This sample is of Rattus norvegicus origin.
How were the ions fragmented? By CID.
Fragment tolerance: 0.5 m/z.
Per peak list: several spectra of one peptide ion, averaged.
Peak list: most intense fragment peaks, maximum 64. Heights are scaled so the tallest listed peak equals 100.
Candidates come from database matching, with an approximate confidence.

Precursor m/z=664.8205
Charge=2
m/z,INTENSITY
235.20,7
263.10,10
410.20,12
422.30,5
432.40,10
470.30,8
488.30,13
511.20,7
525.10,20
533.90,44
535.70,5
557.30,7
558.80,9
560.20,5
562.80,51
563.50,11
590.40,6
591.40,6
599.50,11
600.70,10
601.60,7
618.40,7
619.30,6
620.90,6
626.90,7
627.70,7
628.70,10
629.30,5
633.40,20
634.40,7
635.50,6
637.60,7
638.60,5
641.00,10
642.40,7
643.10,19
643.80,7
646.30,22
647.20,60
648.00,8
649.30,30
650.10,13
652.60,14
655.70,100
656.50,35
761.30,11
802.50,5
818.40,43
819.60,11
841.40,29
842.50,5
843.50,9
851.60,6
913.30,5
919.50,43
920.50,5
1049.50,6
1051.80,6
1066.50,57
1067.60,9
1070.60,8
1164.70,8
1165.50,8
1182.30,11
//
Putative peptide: MMFTGNSQTALK
Assignment confidence: firm
Next best: none in contention
Modified residues: none
Molecular formula: C56H93N15O18S2
Intensity explained: 49%
Bonds covered: 9 of 11
Species: Rattus norvegicus
Interpreted peaks:
655.70	parent-H2O²⁺
647.20	y(6)
1066.50	y(10)
533.90	y(10)²⁺
818.40	y(8)
919.50	y(9)
410.20	b(3)
1182.30	b(11)
761.30	y(7)
599.50	y(11)²⁺
819.60	y(8) iso1
432.40	y(4)
263.10	b(2)
1067.60	y(10) iso1
1165.50	b(11)-NH3
235.20	a(2)
511.20	b(4)
1049.50	y(10)-NH3
560.20	y(5)
629.30	y(6)-H2O
920.50	y(9) iso1